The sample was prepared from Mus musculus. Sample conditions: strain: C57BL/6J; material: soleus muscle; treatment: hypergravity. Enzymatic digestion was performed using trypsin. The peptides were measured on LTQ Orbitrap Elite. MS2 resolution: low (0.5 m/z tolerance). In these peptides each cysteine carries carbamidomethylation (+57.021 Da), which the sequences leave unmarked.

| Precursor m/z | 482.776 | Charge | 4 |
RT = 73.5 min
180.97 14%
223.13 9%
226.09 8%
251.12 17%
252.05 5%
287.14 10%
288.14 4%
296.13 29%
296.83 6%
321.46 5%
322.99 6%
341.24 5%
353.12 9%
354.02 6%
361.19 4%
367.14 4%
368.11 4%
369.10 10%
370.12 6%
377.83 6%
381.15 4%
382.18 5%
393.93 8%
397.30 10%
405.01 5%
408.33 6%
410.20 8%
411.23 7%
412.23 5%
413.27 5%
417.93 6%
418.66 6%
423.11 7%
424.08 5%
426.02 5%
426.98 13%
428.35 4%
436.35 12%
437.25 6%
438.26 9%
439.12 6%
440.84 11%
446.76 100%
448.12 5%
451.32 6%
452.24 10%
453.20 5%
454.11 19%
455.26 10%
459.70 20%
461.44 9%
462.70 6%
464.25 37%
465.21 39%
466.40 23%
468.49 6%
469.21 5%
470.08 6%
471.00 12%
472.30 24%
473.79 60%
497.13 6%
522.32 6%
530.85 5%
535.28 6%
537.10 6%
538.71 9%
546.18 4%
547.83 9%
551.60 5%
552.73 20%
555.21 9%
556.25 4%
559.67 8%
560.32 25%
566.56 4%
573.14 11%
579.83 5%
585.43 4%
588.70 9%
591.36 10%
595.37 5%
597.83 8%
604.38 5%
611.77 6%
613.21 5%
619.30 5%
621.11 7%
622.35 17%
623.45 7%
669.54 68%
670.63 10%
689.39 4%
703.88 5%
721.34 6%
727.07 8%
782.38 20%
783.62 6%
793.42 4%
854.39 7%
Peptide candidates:
- HLPKDPMFKLVAQLYK (99%)
Share of listed intensity explained: 29%
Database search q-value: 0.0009
Protein: Citrate synthase, mitochondrial (Cs, Q9CZU6)
Order not fixed by the main ion series: H1-L2, P3-D5, P6-M7, F8-K9, A12-K16
Fragment assignments:
622.35 → y5
721.34 → y6
555.21 → y9 2+
669.54 → y11 2+
446.76 → y11 3+
560.32 → y14 3+
251.12 → b2
591.36 → b5
296.13 → b5 2+
410.20 → b7 2+
547.83 → b9 2+
223.13 → a2
623.45 → y5 isotope